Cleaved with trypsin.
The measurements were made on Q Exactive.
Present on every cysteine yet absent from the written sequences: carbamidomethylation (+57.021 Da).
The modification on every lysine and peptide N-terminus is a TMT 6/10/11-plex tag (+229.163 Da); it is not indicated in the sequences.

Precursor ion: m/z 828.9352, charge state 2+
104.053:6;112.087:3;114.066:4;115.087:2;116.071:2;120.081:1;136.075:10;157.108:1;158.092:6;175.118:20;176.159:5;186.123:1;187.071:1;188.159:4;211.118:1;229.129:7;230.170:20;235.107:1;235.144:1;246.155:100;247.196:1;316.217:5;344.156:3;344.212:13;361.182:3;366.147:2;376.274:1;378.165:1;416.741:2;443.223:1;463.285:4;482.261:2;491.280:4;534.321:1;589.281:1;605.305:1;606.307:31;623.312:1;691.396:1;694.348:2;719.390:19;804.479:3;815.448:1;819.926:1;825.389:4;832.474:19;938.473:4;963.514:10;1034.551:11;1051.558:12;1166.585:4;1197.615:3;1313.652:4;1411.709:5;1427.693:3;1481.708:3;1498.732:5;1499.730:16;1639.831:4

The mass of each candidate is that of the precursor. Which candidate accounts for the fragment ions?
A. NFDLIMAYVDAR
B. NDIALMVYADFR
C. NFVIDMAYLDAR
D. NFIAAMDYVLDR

Select A (NFDLIMAYVDAR). b and y ion matches: 19 for A, 3 for B, 8 for C and 5 for D.

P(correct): 99%
Fragment annotation: y1 = 175.12, y2 = 246.16, y3 = 361.18, y5 = 623.31, y6 = 694.35, y7 = 825.39, y8 = 938.47, y9 = 1051.56, y10 = 1166.59, y11 = 1313.65, b1 = 344.21, b2 = 491.28, b3 = 606.31, b4 = 719.39, b5 = 832.47, b6 = 963.51, b7 = 1034.55, b8 = 1197.62, b10 = 1411.71, y1-H2O = 157.11, y1-NH3 = 158.09, y2-NH3 = 229.13, y3-NH3 = 344.16, y4-NH3 = 443.22, y5-H2O = 605.31, b3-NH3 = 589.28, b5-NH3 = 815.45, a1 = 316.22, a2 = 463.29, a4 = 691.40, a5 = 804.48, prec-H2O++ = 819.93, internal DA = 187.07, internal AY = 235.11, internal MAY = 366.15, internal YVD = 378.17, M immonium = 104.05, R-NH3 immonium = 112.09, F immonium = 120.08, Y immonium = 136.08, intact tag = 230.17